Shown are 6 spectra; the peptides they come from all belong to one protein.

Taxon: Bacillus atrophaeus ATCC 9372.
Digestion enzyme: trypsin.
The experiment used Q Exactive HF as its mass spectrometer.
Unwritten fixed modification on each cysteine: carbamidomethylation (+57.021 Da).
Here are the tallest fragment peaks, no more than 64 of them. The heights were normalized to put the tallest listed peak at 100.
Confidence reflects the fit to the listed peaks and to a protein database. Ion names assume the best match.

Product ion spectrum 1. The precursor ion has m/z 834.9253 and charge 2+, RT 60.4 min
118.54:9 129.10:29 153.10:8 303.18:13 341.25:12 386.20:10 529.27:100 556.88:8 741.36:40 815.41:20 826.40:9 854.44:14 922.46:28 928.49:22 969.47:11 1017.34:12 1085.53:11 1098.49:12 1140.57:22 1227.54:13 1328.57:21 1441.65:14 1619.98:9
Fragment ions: {"y2": 303.18, "y4": 529.27, "y6": 741.36, "y7": 854.44, "y8": 969.47, "y9": 1098.49, "y10": 1227.54, "y11": 1328.57, "b3": 341.25, "b7": 815.41, "b8": 928.49, "b10": 1140.57, "precursor-NH3++": 826.40}
Peptide: KVLTEEDLPDPEQR
Reliability: confident, 99%
Also possible: none

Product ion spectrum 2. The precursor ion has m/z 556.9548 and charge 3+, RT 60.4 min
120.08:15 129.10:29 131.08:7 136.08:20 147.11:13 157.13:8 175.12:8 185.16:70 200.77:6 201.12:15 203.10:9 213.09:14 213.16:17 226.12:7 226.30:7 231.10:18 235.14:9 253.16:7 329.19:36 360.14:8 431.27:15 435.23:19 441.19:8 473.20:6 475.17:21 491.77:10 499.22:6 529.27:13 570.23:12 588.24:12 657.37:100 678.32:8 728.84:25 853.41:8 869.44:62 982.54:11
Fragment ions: {"y1": 147.11, "y3": 431.27, "y5": 657.37, "y5++": 329.19, "y7": 869.44, "y7++": 435.23, "y8": 982.54, "y8++": 491.77, "y11++": 678.32, "y12++": 728.84, "b2": 213.16, "y1-H2O": 129.10, "a2": 185.16, "int. TE-CO": 203.10, "int. PD": 213.09, "int. TE": 231.10, "int. TEED": 475.17}
Peptide: VLTEEDLPDPEQRK
Reliability: confident, 99%
Also possible: none

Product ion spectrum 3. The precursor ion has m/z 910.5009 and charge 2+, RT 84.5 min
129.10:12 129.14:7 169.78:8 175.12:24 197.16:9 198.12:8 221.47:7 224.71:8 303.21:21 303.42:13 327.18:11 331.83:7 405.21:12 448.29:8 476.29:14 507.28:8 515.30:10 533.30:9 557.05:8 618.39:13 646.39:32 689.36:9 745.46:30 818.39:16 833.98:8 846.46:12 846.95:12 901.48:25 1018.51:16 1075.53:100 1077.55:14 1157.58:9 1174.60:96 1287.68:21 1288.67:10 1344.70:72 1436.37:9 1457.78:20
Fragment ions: {"y1": 175.12, "y2": 303.21, "y5": 689.36, "y6": 818.39, "y8": 1018.51, "y9": 1075.53, "y10": 1174.60, "y11": 1287.68, "y12": 1344.70, "y13": 1457.78, "y15++": 846.46, "b4": 476.29, "b5": 533.30, "b6": 646.39, "b7": 745.46, "y10-NH3": 1157.58, "b2-H2O": 198.12, "b5-H2O": 515.30, "a4": 448.29, "a6": 618.39, "precursor-H2O++": 901.48, "int. SFLG": 405.21}
Peptide: KSFLGIVGSLEEQEKR
Reliability: confident, 99%
Also possible: none

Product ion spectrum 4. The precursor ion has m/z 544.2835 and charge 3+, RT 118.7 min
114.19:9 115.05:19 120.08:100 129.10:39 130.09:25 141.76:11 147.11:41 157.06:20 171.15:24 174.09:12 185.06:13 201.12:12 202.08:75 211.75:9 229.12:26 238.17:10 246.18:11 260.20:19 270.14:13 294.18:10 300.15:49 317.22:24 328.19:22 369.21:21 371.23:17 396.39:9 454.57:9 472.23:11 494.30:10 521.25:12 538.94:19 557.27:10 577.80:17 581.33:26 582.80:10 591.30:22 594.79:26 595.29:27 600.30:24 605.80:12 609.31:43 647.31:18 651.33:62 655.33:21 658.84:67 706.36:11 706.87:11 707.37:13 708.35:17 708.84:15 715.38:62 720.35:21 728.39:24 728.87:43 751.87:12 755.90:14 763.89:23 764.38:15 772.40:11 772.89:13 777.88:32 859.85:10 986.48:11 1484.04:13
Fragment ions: {"y1": 147.11, "y2": 260.20, "y4": 494.30, "y5": 581.33, "y6": 728.39, "y8": 986.48, "b3": 328.19, "y1-H2O": 129.10, "y1-NH3": 130.09, "y12-NH3++": 708.35, "a2": 171.15, "F immonium": 120.08}
Peptide: VVEVFAEEFSSFLK
Reliability: confident, 98%
Also possible: none

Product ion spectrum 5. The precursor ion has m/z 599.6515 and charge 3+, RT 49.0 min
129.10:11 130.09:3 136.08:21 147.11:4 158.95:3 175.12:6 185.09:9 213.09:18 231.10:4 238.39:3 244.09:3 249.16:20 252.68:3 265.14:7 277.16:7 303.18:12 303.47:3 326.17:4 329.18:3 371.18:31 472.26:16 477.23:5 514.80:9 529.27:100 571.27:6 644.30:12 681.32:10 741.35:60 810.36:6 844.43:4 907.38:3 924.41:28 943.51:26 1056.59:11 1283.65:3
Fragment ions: {"y1": 175.12, "y2": 303.18, "y4": 529.27, "y4++": 265.14, "y5": 644.30, "y6": 741.35, "y6++": 371.18, "b2++": 129.10, "b8": 943.51, "b8++": 472.26, "b9": 1056.59, "int. PD-CO": 185.09, "int. PD": 213.09, "int. TE": 231.10, "int. DLP": 326.17}
Peptide: KKVLTEEDLPDPEQR
Reliability: confident, 99%
Also possible: none

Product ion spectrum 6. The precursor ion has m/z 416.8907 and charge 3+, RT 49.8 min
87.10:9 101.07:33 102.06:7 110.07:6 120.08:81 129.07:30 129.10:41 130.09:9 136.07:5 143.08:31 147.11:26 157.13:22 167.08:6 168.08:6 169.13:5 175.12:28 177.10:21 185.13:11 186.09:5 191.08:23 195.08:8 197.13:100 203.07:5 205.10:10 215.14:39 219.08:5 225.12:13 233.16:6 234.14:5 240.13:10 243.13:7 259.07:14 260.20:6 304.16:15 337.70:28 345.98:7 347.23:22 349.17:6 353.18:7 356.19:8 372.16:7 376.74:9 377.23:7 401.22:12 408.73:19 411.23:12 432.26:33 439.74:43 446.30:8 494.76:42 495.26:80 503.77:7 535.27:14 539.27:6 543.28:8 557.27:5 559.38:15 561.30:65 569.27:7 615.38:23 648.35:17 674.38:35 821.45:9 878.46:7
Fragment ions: {"y1": 175.12, "y2": 304.16, "y3": 432.26, "y4": 561.30, "y5": 674.38, "y5++": 337.70, "y6": 821.45, "y6++": 411.23, "y7": 878.46, "y7++": 439.74, "y8++": 503.77, "b2": 243.13, "y4-H2O": 543.28, "y8-H2O++": 494.76, "y8-NH3++": 495.26, "b2-H2O": 225.12, "b3-H2O": 353.18, "b5-H2O": 557.27, "a1": 102.06, "a2": 215.14, "int. GF-CO": 177.10, "int. QG": 186.09, "int. GF": 205.10, "Q immonium": 101.07, "F immonium": 120.08}
Peptide: EIQGFIEKER
Reliability: confident, 99%
Also possible: none

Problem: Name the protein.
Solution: Germination protease (gpr, A0ABM5LZ34).

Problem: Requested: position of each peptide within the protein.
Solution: EIQGFIEKER (34-43), VVEVFAEEFSSFLK (89-102), KKVLTEEDLPDPEQR (283-297), KVLTEEDLPDPEQR (284-297), VLTEEDLPDPEQRK (285-298), KSFLGIVGSLEEQEKR (298-313).

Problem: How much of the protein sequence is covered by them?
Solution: 55 of the 367 residues, or 15%.